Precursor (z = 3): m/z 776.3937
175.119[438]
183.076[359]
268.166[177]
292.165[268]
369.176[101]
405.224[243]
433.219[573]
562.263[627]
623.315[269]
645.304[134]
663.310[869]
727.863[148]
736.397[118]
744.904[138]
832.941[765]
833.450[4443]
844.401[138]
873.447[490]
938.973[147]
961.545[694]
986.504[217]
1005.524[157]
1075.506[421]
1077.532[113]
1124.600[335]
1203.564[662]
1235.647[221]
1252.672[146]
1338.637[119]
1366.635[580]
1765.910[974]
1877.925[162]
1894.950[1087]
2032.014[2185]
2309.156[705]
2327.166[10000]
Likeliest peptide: (+27.99)-GPLHETPISDQYKPLGYLDR
Assignment confidence: 0.85
Also possible: -
Molecular formula: C105H159N27O33 | Calculated mass: 2326.1594 Da | Precursor error: -0.0 ppm | Intensity explained: 95% | Backbone bonds with an ion: 13 of 19 | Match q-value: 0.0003 | Residues whose order the peaks leave open: G1-P2, P7-I8, S9-D10, G16-D19
Fragment assignments:
y1: 175.119
y5: 623.315
y6: 736.397
y7: 833.450
y8: 961.545
y9: 1124.600
y10: 1252.672
y12^2+: 727.863
y14^2+: 832.941
y15: 1765.910
y16: 1894.950
y17: 2032.014
b2: 183.076
b4: 433.219
b5: 562.263
b6: 663.310
b8: 873.447
b10: 1075.506
b11: 1203.564
b12: 1366.635
y10-17: 1235.647
y16-17: 1877.925
y16-18^2+: 938.973
b6-18: 645.304
a3: 268.166
a4: 405.224
a12: 1338.637
p: 2327.166
internal YK: 292.165

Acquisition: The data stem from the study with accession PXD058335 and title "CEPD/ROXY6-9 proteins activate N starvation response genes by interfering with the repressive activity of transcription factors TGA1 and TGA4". The sample was taken from Arabidopsis thaliana. Experimental condition: strain: Col-0; material: root; treatment: biotin 150 µM, 1 h; extract: streptavidin pull-down of biotinylated proteins. Cleavage enzyme: trypsin. The instrument used was Q Exactive HF. Processing: isotope clusters collapsed and converted to charge 1; other peaks left as measured.